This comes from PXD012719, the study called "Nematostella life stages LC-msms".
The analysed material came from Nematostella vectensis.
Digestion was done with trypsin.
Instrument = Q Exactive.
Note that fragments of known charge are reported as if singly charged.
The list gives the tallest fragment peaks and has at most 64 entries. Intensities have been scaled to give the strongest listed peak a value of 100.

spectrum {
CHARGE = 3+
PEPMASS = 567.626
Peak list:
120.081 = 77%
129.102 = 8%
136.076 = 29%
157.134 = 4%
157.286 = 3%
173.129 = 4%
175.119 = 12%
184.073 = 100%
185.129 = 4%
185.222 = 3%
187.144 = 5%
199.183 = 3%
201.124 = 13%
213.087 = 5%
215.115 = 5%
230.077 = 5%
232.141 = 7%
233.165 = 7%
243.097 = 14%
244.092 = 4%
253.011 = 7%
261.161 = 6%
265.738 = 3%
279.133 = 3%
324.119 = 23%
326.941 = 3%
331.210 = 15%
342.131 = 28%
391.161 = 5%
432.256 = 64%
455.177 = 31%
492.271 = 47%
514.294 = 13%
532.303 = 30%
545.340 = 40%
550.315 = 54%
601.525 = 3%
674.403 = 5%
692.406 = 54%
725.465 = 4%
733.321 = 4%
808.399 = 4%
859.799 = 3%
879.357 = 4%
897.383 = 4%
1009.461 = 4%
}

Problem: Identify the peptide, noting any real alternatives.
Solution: AGDFLNDYLFLTVGR
Reliability: 99%
Could also be: -

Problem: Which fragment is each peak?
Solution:
- 175.119: y1
- 232.141: y2
- 331.210: y3
- 432.256: y4
- 545.340: y5
- 692.406: y6
- 244.092: b3
- 391.161: b4
- 733.321: b7
- 1009.461: b9
- 215.115: y2-NH3
- 674.403: y6-H2O
- 879.357: b8-NH3
- 173.129: TV-CO internal
- 201.124: TV internal
- 230.077: ND internal
- 233.165: FL-CO internal
- 261.161: FL internal
- 120.081: immonium F
- 136.076: immonium Y

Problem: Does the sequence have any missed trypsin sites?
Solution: There are none.

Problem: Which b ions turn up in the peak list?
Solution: b3, b4, b7 and b9.

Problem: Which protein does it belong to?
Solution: RNA helicase (NEMVEDRAFT_v1g782, A7T8H9), residues 423 to 437 (not unique: other genes encoding it, 2).

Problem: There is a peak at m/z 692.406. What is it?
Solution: The ion y6 accounts for m/z 692.406: the last 6 residues (FLTVGR), charge 1+.